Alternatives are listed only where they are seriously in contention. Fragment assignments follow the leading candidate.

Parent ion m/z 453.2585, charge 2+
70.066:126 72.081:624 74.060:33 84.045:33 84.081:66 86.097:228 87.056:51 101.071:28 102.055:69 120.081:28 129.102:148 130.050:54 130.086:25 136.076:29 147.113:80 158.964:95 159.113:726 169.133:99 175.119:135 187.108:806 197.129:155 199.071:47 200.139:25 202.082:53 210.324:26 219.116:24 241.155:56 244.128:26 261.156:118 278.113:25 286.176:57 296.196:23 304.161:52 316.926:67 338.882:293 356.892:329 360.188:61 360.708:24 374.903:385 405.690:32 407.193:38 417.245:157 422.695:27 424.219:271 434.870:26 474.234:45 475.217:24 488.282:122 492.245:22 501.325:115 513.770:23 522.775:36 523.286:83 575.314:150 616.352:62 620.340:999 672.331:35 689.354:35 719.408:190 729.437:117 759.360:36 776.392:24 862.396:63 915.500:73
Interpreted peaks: 70.066 (imm P); 72.081 (imm V); 84.081 (imm K-NH3); 87.056 (imm N); 129.102 (y(1)-H2O); 130.086 (y(1)-NH3); 136.076 (imm Y); 147.113 (y(1)); 159.113 (a(2)); 169.133 (VP-CO internal); 187.108 (b(2)); 197.129 (VP internal); 244.128 (y(2)-NH3); 261.156 (y(2)); 278.113 (YN internal); 286.176 (b(3)); 296.196 (VVP internal); 407.193 (y(3)-NH3); 424.219 (y(3)); 474.234 (PVYN internal); 523.286 (y(4)); 620.340 (y(5)); 719.408 (y(6))
Likeliest peptide: SVVPVYNK 99%
Chemical formula: C42H68N10O12 | Monoisotopic mass: 904.5018 Da | Precursor mass error: +0.7 ppm | Bond coverage: 6 of 7 | Organism: Nitrososphaera viennensis

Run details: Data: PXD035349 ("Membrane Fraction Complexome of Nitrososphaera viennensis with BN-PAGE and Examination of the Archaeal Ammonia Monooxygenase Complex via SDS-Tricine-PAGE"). organism=Nitrososphaera viennensis EN76. Membrane fractions were isolated by ultracentrifugation, solubilised with DDM and separated by 3-12% BN-PAGE or 15% SDS-Tricine-PAGE. Gel bands were reduced, alkylated and digested with trypsin, chymotrypsin or GluC, then desalted on C18 StageTips. Analysis by nanoLC-MS/MS on a Q Exactive HF-X with HCD. The protease here was trypsin. Note that fragments of known charge are reported as if singly charged.